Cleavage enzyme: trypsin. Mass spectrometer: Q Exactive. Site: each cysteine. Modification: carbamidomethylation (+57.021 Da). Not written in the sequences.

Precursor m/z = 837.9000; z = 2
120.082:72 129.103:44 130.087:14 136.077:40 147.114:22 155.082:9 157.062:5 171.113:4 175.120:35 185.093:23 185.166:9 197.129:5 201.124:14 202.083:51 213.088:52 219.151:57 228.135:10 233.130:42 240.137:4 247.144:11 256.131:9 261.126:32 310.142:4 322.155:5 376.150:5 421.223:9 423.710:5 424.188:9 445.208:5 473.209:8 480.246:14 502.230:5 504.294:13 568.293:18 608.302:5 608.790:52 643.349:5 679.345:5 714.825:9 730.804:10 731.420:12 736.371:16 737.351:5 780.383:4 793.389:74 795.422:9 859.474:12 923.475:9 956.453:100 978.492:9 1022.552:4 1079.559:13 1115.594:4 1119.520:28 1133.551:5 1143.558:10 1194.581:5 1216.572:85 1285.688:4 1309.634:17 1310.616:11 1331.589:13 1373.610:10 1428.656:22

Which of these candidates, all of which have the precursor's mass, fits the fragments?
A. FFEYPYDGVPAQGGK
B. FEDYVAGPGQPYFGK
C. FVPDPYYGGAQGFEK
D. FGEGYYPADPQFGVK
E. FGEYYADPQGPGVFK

C = FVPDPYYGGAQGFEK.

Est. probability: 99%
Assignments: {"y9": 956.453, "y11": 1216.572, "y8": 793.389, "immonium F": 120.082, "a2": 219.151, "int. PD": 213.088, "y11^2": 608.790, "y1-18": 129.103, "int. PY-28": 233.130, "immonium Y": 136.077, "int. PY": 261.126, "y10": 1119.520, "int. PD-28": 185.093, "y1": 147.114, "y13": 1428.656, "y7": 736.371, "y1-17": 130.087, "y4": 480.246, "y12": 1331.589, "b2": 247.144, "int. PYY": 424.188, "y13^2": 714.825, "int. PDPY": 473.209, "y6": 679.345, "int. VP": 197.129, "int. DPY": 376.150, "y5": 608.302, "int. PDP": 310.142}